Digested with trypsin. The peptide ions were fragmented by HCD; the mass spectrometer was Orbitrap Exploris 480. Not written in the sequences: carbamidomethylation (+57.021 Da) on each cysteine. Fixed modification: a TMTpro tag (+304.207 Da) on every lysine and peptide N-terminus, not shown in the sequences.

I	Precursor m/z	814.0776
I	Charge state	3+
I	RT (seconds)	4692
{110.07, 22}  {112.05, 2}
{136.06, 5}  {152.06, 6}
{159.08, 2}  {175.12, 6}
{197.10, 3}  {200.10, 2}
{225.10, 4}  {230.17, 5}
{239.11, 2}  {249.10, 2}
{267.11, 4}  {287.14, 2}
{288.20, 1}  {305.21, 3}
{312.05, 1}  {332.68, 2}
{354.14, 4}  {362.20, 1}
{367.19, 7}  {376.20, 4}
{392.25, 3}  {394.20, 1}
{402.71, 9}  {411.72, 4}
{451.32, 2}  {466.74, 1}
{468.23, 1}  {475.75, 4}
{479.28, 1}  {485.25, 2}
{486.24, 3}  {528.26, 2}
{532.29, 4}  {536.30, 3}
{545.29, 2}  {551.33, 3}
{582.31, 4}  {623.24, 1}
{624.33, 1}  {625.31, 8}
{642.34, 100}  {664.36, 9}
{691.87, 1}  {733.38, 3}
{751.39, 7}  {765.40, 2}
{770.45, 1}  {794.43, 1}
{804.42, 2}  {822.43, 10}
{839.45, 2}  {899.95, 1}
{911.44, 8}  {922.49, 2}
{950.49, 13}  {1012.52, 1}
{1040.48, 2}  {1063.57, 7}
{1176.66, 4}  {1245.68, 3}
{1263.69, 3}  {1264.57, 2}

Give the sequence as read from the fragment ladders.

Taking the precursor at m/z 814.0776 with its charge of 3+, we get a neutral mass of 2439.211 Da.

y fragments, read from the C-terminus, starting with one water and one proton (19.018):
y1 175.12: +156.10 = R
y2 288.20: +113.08 = L/I
y4 545.29: +257.09 = perhaps C(+57.02) + P, or E + Q (order unknown)
y5 642.34: +97.05 = P
y? 911.44: +269.10 = a gap (residues unknown)
y? 1040.48: +129.04 = E
y? 1264.57: +224.09 = perhaps H + S (order unknown)
Intact peptide (MH+) less the final y ion: 1175.65 = a gap (residues unknown)

b ions read from the N-terminal end; the starting point is a proton (1.007):
b1 392.25: +391.24 = S with the terminal +304.21
b2 479.28: +87.03 = S
b3 536.30: +57.02 = G
b4 664.36: +128.06 = Q
b5 751.39: +87.03 = S
b6 822.43: +71.04 = A
b7 950.49: +128.06 = Q
b8 1063.57: +113.08 = L/I
b9 1176.66: +113.09 = L/I
b10 1263.69: +87.03 = S

Across the two ladders, b 1263.69 to the complement of y 1040.48: 137.06 = H

Together the steps give SSGQSAQLLSHE(269.10 Da)P(257.09 Da)LR, with each open stretch written as its mass. I and L are not distinguished.

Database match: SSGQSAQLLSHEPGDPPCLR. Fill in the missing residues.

269.10: PGD, 269.101 by calculation
257.09: PC(+57.02), 257.083 by calculation
The peptide's calculated mass is 2439.214 Da.

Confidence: near certain
Ion assignments: y1 at 175.12, y2 at 288.20, y4 at 545.29, y5 at 642.34, y8 at 911.44, y9 at 1040.48, y11 at 1264.57, b1 at 392.25, b2 at 479.28, b3 at 536.30, b4 at 664.36, b5 at 751.39, b6 at 822.43, b7 at 950.49, b8 at 1063.57, b9 at 1176.66, b10 at 1263.69, b12^2 at 765.40, b15^2 at 899.95, y4-NH3 at 528.26, y5-NH3 at 625.31, b5-H2O at 733.38, b6-H2O at 804.42, b10-H2O at 1245.68, b11-H2O^2 at 691.87, a6 at 794.43, a7 at 922.49, internal SA at 159.08, internal SH-CO at 197.10, internal AQ at 200.10, internal SH at 225.10, internal HE-CO at 239.11, internal HE-H2O at 249.10, internal HE at 267.11, internal QSA at 287.14, internal SHE at 354.14, internal PPCL at 468.23, H immonium at 110.07, cleaved tag at 305.21